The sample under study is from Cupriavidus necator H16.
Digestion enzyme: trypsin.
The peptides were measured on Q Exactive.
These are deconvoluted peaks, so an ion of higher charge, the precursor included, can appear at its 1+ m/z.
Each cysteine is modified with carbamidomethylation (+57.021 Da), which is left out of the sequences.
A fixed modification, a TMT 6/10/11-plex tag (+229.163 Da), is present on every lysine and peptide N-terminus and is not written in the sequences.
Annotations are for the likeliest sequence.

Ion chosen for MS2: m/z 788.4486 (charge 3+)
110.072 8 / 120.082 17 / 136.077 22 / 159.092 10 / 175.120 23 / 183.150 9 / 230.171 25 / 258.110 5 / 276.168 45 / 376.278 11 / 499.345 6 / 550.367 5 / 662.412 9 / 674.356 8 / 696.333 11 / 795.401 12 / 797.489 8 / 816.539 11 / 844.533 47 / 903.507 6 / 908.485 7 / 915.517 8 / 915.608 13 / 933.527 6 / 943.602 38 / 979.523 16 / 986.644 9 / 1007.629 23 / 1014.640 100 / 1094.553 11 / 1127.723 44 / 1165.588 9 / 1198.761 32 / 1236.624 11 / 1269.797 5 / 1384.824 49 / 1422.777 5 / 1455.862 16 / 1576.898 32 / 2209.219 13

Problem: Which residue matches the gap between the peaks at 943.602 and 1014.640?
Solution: The two peaks differ by 71.038; this matches alanine (A), residue mass 71.037.

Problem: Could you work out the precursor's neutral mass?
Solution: 2362.324 Da, i.e. (m/z − 1.00728) × 3.

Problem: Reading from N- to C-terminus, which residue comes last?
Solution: It is arginine (R).

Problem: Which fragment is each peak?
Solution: 175.120: y1+, 276.168: y2+, 696.333: y6+, 795.401: y7+, 908.485: y8+, 979.523: y9+, 1094.553: y10+, 1165.588: y11+, 1236.624: y12+, 844.533: b4+, 943.602: b5+, 1014.640: b6+, 1127.723: b7+, 1198.761: b8+, 1269.797: b9+, 1384.824: b10+, 1455.862: b11+, 816.539: a4+, 915.608: a5+, 986.644: a6+, 258.110: int GAE, 120.082: imm F, 230.171: cleaved tag

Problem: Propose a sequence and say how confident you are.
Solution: KGAEVAIAADALVTFGDTR [0.99]

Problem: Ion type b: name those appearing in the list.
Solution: b4, b5, b6, b7, b8, b9, b10 and b11.